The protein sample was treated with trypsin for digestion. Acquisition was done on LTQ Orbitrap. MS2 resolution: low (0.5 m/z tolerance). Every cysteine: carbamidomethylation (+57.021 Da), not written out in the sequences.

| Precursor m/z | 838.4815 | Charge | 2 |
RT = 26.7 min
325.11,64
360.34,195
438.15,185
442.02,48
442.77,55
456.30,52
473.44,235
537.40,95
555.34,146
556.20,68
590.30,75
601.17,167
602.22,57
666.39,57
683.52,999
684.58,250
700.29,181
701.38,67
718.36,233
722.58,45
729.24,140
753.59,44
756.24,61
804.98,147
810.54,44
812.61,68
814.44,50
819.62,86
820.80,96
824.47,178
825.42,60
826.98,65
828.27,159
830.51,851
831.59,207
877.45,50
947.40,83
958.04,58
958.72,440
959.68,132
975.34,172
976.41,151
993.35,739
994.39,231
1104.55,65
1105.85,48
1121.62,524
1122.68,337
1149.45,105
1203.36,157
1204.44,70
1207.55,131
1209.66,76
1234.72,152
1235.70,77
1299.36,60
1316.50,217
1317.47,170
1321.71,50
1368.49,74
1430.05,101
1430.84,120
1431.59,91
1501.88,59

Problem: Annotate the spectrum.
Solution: y3 +NAR = 360.34, y4 +L = 473.44, y6 +PI = 683.52, y7 +F = 830.51, y8 +Q = 958.72, y9 +Y = 1121.62, y10 +L = 1234.72, y13(2+) +SLA = 753.59, b6 = 555.34, b7 +Y = 718.36, b9 +QF = 993.35, b13 = 1430.84, b14 +A = 1501.88, y4-17 = 456.30, y6-17 = 666.39, y9-17 = 1104.55, b6-18 = 537.40, b7-18 = 700.29, b6 iso1 = 556.20, y6 iso1 = 684.58, b7-18 iso1 = 701.38, y7 iso1 = 831.59, y8 iso1 = 959.68, b9 iso1 = 994.39, y9 iso1 = 1122.68, y10 iso1 = 1235.70

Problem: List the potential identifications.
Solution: AVSLALYQFPILNAR
How sure: very strong

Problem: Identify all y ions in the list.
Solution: y3, y4, y6, y7, y8, y9, y10 and y13.